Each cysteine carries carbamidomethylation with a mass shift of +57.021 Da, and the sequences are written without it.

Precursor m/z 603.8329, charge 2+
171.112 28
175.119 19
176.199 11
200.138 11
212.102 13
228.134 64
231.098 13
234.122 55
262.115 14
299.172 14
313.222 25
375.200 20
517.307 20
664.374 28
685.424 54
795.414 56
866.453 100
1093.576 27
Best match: IGGIAMFLGTAR [high]
Mods: none; Calculated mass: 1205.6591 Da; Backbone bonds with an ion: 8 of 11; Source protein: Molybdopterin synthase catalytic subunit (moaE, D8PDJ9); Residues: 44-55
Marked peaks: 171.11 (b2), 175.12 (y1), 200.14 (a3), 228.13 (b3), 299.17 (int. GGIA), 517.31 (y5), 664.37 (y6), 795.41 (y7), 866.45 (y8), 1093.58 (y11)

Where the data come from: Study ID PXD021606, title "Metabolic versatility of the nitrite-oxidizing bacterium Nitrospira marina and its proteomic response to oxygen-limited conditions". Sample source (organism): Nitrospira marina Nb-295. Nitrospira marina Nb-295 genome was analysed and its physiology tested; the proteome was compared between cultures grown at atmospheric O2 (~200 µM) and O2-limiting conditions (~5.6 µM). Cells were harvested in exponential growth from replicate cultures of each treatment and analysed by shotgun proteomics with spectral counting. The peptides result from digestion with trypsin. Measurements were performed with Q Exactive as the instrument.